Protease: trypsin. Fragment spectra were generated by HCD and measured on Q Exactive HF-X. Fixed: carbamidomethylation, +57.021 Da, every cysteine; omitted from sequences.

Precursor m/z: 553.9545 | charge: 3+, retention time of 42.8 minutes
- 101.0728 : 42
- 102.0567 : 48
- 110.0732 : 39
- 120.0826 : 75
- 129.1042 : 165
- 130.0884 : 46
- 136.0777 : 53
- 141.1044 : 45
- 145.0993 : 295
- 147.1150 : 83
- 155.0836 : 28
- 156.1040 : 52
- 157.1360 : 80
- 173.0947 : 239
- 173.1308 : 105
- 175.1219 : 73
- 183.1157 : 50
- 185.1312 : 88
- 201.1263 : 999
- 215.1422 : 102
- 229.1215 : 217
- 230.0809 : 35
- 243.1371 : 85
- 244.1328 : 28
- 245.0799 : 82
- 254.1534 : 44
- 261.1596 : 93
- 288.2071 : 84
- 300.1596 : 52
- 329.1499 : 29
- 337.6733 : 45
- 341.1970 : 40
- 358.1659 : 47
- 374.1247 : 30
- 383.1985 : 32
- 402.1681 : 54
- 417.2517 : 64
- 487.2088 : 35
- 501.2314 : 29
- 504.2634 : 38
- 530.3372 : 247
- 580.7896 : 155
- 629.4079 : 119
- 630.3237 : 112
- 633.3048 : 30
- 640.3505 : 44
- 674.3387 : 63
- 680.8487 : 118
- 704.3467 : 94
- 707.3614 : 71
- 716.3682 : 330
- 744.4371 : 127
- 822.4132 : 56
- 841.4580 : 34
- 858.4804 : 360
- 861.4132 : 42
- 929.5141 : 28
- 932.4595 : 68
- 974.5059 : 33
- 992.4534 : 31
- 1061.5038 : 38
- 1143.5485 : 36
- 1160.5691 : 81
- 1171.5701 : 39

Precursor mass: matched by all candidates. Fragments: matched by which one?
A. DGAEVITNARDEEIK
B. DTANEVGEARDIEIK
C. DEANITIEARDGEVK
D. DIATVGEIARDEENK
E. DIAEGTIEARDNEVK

Best fit: D
How many b and y ions does each candidate match? 3 for A, 2 for B, 2 for C, 11 for D and 6 for E.

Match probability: 0.99
What each peak is: {"immonium E": 102.0567, "y1-18": 129.1042, "y1-17": 130.0884, "internal AT-28": 145.0993, "y1": 147.1150, "internal AT-18": 155.0836, "internal IA-28": 157.1360, "internal AT": 173.0947, "internal IA": 185.1312, "a2": 201.1263, "b2": 229.1215, "y2-17": 244.1328, "internal DE": 245.0799, "y2": 261.1596, "b3": 300.1596, "internal DEE": 374.1247, "b4-18": 383.1985, "y10(2+)": 580.7896, "y11(2+)": 630.3237, "y12(2+)": 680.8487, "y13-18(2+)": 707.3614, "y13(2+)": 716.3682, "y7": 861.4132, "y8": 974.5059, "y10-17": 1143.5485, "y10": 1160.5691}
Looks chimeric with: IEDELEDLAEYHGK [z=3] - b2 243.1371, y3 341.1970, b3 358.1659, b4 487.2088, y4 504.2634, y5 633.3048, y6 704.3467, y8 932.4595, y9 1061.5038